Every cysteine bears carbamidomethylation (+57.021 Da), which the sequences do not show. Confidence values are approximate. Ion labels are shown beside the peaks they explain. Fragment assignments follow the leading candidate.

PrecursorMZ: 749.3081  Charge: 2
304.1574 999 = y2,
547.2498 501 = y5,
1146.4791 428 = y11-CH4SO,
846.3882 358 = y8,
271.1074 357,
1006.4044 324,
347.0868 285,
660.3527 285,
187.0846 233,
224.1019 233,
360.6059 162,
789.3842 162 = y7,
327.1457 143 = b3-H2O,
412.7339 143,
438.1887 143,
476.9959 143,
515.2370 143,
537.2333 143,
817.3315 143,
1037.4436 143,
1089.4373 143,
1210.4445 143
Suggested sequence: WTGM(ox)CGELAGDER, probable, 90%
Calculated monoisotopic mass: 1496.6024 Da
Precursor error: -0.5 ppm
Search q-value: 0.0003
Species: Escherichia coli
Order taken from the database: W1-C5, E7-L8, A9-D11, E12-R13

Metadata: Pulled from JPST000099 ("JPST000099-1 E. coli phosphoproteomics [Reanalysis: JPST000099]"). Sampled organism(s): Escherichia coli. Sample conditions: extract: phosphopeptide enrichment. The digest was prepared with trypsin. The mass spectrometer was TripleTOF 5600.